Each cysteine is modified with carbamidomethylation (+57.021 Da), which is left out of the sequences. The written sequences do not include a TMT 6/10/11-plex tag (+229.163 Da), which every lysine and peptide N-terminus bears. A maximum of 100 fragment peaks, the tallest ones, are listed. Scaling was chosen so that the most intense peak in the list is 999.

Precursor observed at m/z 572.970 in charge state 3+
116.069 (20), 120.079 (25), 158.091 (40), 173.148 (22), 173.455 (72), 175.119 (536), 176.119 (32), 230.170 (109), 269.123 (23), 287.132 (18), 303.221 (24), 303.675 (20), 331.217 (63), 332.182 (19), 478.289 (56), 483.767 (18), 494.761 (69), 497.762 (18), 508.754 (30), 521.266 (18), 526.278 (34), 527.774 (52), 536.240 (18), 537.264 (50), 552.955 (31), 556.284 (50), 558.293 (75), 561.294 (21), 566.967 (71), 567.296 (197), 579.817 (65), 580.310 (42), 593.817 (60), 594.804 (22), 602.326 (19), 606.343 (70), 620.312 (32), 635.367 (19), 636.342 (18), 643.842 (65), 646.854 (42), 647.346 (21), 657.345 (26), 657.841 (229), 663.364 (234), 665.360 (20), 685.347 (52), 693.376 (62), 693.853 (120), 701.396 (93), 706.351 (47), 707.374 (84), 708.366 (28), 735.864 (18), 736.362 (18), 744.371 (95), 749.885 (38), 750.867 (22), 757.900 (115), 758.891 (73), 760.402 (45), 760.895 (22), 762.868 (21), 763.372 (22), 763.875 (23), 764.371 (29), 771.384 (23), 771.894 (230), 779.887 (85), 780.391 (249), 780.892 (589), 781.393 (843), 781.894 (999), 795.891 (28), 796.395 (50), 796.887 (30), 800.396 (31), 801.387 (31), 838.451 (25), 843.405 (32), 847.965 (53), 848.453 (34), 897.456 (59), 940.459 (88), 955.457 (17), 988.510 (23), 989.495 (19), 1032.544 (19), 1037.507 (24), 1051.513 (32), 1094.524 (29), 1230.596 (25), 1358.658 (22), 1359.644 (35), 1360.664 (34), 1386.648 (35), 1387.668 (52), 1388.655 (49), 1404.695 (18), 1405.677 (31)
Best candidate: unassigned
Measured neutral mass: 1715.888 Da

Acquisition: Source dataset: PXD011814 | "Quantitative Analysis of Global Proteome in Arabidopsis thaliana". Derived from Arabidopsis thaliana. Experimental condition: material: seedling. Protease used: trypsin. Mass spectrometer Q Exactive, fragmentation HCD.